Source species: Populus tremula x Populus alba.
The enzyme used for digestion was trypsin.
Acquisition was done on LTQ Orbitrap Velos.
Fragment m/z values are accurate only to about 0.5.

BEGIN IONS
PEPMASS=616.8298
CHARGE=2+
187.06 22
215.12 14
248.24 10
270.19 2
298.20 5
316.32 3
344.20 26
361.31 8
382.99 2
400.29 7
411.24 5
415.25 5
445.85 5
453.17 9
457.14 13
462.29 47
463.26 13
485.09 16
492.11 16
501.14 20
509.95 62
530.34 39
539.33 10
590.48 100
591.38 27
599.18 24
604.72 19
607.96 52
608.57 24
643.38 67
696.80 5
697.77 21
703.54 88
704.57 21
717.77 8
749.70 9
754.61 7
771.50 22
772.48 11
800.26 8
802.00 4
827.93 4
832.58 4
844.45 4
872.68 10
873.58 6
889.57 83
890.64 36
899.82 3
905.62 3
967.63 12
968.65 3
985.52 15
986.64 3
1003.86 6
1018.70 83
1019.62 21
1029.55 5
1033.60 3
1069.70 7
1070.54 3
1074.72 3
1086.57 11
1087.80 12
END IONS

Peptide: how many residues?
10 residues long.

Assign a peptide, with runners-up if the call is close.
DVEWLQTITK [firm]

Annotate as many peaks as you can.
187.06 = a2, 215.12 = b2, 248.24 = y2, 316.32 = a3, 344.20 = b3, 361.31 = y3, 462.29 = y4, 463.26 = y4 isotope, 509.95 = y8²⁺, 530.34 = b4, 590.48 = y5, 591.38 = y5 isotope, 607.96 = precursor-H2O²⁺, 643.38 = b5, 703.54 = y6, 704.57 = y6 isotope, 771.50 = b6, 772.48 = b6 isotope, 844.45 = a7, 872.68 = b7 or y7-NH3, 889.57 = y7, 890.64 = y7 isotope, 967.63 = b8-H2O, 985.52 = b8, 986.64 = b8 isotope, 1018.70 = y8, 1019.62 = y8 isotope, 1069.70 = b9-NH3, 1070.54 = b9-NH3 isotope, 1086.57 = b9